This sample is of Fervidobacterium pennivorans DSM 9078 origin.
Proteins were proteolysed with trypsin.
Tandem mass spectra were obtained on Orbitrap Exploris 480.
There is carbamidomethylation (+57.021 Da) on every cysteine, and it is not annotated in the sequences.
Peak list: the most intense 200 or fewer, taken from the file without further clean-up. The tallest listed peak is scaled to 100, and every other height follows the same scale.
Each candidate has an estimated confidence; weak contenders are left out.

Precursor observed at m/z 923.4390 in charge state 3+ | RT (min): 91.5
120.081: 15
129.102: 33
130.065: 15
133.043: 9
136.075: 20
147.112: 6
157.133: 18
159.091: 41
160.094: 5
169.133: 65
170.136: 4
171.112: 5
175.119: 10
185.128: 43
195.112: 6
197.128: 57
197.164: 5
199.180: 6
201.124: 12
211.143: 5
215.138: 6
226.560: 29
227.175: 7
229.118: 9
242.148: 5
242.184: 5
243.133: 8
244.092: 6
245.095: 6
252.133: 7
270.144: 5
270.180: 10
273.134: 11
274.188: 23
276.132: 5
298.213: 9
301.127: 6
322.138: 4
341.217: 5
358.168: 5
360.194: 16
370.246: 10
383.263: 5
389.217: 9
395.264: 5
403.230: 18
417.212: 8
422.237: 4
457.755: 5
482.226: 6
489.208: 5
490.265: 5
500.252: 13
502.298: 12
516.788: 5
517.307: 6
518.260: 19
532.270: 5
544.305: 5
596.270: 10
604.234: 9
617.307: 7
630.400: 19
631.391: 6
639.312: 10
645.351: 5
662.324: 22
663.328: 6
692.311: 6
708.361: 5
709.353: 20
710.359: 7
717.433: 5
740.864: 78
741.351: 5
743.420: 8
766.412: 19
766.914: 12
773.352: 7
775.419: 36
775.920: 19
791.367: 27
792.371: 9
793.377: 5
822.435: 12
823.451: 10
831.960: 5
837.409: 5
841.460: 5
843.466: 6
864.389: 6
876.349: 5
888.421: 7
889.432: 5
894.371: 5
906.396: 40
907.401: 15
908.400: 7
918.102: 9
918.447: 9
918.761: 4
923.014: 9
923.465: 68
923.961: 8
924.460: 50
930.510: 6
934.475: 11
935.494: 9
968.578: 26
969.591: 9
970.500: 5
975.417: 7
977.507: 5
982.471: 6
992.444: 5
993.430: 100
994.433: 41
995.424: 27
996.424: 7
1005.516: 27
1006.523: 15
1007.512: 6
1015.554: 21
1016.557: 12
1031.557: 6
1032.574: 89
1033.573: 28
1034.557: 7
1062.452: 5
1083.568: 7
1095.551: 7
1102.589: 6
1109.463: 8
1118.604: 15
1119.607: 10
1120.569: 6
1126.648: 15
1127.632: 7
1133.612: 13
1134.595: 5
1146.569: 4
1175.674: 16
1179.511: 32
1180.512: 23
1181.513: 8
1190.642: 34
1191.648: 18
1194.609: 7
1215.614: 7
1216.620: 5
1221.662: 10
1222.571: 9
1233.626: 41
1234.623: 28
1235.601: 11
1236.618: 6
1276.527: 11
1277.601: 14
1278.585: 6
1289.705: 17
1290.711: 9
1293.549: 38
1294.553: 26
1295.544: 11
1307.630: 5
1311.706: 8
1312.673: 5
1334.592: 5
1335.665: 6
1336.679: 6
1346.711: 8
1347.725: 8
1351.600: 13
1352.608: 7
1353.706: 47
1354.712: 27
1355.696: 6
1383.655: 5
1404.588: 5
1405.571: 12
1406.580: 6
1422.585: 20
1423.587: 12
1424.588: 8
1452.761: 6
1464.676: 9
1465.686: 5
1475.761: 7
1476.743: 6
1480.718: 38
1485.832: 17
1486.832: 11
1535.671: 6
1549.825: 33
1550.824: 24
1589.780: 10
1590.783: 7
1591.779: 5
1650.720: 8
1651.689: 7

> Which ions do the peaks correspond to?
274.188 (y2), 403.230 (y3), 502.298 (y4), 662.324 (y5), 791.367 (y6), 906.396 (y7), 993.430 (y8), 1179.511 (y9), 1293.549 (y10), 1422.585 (y11), 1535.671 (y12), 1650.720 (y13), 242.184 (b2), 370.246 (b3), 517.307 (b4), 630.400 (b5), 717.433 (b6), 934.475 (b8), 1005.516 (b9), 1118.604 (b10), 1233.626 (b11), 617.307 (b11^2), 1346.711 (b12), 1475.761 (b13), 1589.780 (b14), 773.352 (y6-H2O), 975.417 (y8-H2O), 1276.527 (y10-NH3), 1404.588 (y11-H2O), 1405.571 (y11-NH3), 1215.614 (b11-H2O), 389.217 (int. IQF), 120.081 (imm F), 133.043 (imm C(cam)), 159.091 (imm W), 160.094 (imm W 13C), 663.328 (y5 13C), 792.371 (y6 13C), 793.377 (y6 13C2), 907.401 (y7 13C), 908.400 (y7 13C2), 994.433 (y8 13C), 1006.523 (b9 13C), 1119.607 (b10 13C), 1180.512 (y9 13C), 1181.513 (y9 13C2), 1216.620 (b11-H2O 13C), 1234.623 (b11 13C), 1294.553 (y10 13C), 1347.725 (b12 13C), 1406.580 (y11-NH3 13C), 1423.587 (y11 13C), 1424.588 (y11 13C2), 1590.783 (b14 13C), 1591.779 (b14 13C2)

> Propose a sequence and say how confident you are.
KIQFLSGCALDLENWSDECVERV [very strong, 99%]
Probably co-isolated: ALIPVYGTPLILNTM(ox)SK, 2+, precursor 924.02. Ions: 147.112 (y1), 185.128 (b2), 298.213 (b3), 395.264 (b4), 482.226 (y4), 596.270 (y5), 709.353 (y6), 822.435 (y7), 1032.574 (y9), 1190.642 (y11), 1353.706 (y12), 1549.825 (y14)